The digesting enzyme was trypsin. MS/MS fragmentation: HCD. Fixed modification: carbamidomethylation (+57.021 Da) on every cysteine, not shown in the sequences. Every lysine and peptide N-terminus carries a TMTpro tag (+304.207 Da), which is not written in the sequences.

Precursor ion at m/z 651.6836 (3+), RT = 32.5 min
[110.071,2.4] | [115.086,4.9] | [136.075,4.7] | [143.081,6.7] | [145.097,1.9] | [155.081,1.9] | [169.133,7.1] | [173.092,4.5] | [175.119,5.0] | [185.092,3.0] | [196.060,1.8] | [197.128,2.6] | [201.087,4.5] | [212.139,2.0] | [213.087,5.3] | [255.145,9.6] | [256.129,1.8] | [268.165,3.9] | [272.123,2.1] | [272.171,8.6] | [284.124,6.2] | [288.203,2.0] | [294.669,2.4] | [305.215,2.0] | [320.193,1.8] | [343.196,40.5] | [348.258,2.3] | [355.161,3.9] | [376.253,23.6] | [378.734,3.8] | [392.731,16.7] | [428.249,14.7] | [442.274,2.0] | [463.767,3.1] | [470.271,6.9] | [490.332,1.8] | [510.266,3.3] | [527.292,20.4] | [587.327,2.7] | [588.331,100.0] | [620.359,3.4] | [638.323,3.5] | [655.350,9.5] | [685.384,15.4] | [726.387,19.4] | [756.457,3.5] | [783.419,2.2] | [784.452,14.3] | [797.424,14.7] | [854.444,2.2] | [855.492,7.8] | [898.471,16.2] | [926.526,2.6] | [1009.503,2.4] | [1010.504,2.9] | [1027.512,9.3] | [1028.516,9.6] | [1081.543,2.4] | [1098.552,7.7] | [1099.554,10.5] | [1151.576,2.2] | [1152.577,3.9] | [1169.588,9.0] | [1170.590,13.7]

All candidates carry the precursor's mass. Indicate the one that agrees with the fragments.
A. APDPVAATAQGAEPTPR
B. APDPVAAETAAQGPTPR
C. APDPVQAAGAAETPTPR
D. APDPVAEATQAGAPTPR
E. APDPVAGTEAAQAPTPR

The answer is B. Looking at matched b and y ions, we get 12 for A, 17 for B, 8 for C, 12 for D and 10 for E.

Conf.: 99%
Fragment annotation: 115.086 = int. AA-CO; 143.081 = int. AA; 145.097 = int. TA-CO; 155.081 = int. GP; 169.133 = int. PV-CO; 173.092 = int. TA; 175.119 = y1; 185.092 = int. PD-CO; 197.128 = int. PV; 201.087 = int. AE; 213.087 = int. PD; 255.145 = y2-NH3; 256.129 = int. GPT; 268.165 = int. PVA; 272.123 = int. AAE; 272.171 = y2; 305.215 = whole tag; 348.258 = a1; 376.253 = b1; 470.271 = y4; 510.266 = y5-NH3; 527.292 = y5; 588.331 = b3; 638.323 = y6-NH3; 655.350 = y6; 685.384 = b4; 726.387 = y7; 756.457 = a5; 784.452 = b5; 797.424 = y8; 855.492 = b6; 898.471 = y9; 926.526 = b7; 1009.503 = y10-H2O; 1010.504 = y10-H2O M+1; 1027.512 = y10; 1028.516 = y10 M+1; 1098.552 = y11; 1151.576 = y12-H2O; 1169.588 = y12